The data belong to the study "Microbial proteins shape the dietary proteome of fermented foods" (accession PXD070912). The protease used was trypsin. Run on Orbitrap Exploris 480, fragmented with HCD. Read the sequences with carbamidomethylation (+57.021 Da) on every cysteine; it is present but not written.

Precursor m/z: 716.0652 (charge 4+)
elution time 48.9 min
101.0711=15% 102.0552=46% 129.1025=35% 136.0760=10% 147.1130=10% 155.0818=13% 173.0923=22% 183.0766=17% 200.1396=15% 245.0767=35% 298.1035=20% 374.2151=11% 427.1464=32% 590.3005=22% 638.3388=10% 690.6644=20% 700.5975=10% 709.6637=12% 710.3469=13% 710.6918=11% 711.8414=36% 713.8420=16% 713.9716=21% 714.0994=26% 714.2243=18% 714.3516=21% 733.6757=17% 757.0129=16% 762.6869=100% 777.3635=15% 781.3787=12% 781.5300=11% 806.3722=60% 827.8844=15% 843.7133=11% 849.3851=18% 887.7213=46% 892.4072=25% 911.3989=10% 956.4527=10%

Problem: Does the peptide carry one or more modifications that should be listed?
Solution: No modifications to list.

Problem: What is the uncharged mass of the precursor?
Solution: 2860.232 Da, i.e. (m/z − 1.00728) × 4.

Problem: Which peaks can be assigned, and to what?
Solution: 101.07 immonium Q; 102.06 a1; 136.08 immonium Y; 173.09 a2; 183.08 b2-H2O; 200.14 int(AK); 245.08 int(DE); 298.10 b3-H2O; 374.22 y3; 427.15 b4-H2O; 590.30 y10^2+; 690.66 y18^3+; 711.84 y12^2+; 733.68 y19^3+; 762.69 y20^3+; 777.36 y13^2+; 806.37 y21^3+; 827.88 y14^2+; 849.39 y22^3+; 887.72 y23^3+; 892.41 y15^2+; 911.40 y24^3+; 956.45 y16^2+

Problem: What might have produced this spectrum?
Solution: {"EADEMSESAKETMNEGYDRAKDQAR": "99%"}

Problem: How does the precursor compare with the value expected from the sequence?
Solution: Theoretical m/z 716.0633; mass error +2.7 ppm.

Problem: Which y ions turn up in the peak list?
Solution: y3, y10, y12, y13, y14, y15, y16, y18, y19, y20, y21, y22, y23 and y24.